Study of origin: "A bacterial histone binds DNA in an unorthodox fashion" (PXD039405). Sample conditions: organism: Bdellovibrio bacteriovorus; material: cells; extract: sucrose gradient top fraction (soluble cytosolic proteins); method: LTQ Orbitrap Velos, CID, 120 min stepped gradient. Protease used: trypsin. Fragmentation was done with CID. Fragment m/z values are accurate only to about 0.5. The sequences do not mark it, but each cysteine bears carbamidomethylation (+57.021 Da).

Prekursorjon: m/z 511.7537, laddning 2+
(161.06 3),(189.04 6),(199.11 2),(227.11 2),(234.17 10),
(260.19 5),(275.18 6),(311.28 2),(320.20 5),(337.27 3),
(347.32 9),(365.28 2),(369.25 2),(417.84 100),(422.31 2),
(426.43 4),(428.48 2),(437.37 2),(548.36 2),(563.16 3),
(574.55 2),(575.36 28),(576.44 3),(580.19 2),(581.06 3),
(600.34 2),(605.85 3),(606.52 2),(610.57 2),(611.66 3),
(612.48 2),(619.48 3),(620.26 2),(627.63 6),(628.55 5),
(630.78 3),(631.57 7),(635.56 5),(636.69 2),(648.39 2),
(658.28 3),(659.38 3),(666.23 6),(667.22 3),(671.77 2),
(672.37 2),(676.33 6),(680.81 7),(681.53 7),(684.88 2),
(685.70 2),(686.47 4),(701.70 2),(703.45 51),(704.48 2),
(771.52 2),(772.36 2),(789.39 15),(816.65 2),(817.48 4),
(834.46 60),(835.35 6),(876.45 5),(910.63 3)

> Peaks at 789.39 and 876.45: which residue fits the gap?
Here the gap is 87.06, a match for serine (S) with its residue mass of 87.03.

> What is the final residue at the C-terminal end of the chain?
Lysine [K].

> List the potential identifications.
GMMQDLLSK
Confidence: 99%

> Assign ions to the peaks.
ion	m/z
a(2)	161.06
b(2)	189.04
y(2)	234.17
b(3)	320.20
y(3)	347.32
y(7)(2+)	417.84
b(5)	563.16
y(5)	575.36
y(5) 13C	576.44
b(6)-H2O	658.28
b(6)-NH3	659.38
b(6)	676.33
y(6)-NH3	686.47
y(6)	703.45
y(6) 13C	704.48
b(7)-NH3	772.36
b(7)	789.39
y(7)-NH3	817.48
y(7)	834.46
y(7) 13C	835.35
b(8)	876.45